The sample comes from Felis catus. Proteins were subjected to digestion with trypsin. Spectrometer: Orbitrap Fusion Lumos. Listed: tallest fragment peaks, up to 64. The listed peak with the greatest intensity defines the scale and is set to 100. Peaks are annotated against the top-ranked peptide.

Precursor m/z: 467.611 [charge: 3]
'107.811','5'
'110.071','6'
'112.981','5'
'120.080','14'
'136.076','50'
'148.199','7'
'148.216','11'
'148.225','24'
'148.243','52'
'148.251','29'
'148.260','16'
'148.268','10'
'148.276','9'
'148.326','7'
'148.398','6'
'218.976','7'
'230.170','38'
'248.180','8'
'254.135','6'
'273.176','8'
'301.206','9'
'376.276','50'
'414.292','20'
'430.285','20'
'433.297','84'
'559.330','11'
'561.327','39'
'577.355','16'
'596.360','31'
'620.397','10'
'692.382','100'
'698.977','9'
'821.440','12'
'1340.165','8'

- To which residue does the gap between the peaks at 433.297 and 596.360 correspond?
  The spacing of 163.063 matches tyrosine (Y), whose residue mass is 163.063.

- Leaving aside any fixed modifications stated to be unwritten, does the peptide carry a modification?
  Yes: a TMT 6/10/11-plex tag on the N-terminus and a TMT 6/10/11-plex tag on K8.

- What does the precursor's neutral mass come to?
  Applying (m/z − 1.00728) × 3 yields 1399.811 Da.

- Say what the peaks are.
  - y1, 376.276
- y2, 433.297
- y3, 596.360
- b1, 301.206
- b2, 414.292
- b3, 577.355
- b4, 692.382
- immonium Y, 136.076
- cleaved tag, 230.170

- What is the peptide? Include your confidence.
  [TMT6plex]-AIYDIYGK[TMT6plex]
Posterior probability: 99%

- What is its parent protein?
  J domain-containing protein (DNAJC11, A0ABI8A345), residues 76 to 83.

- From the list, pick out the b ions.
  b1, b2, b3 and b4.

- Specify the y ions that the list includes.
  y1, y2 and y3.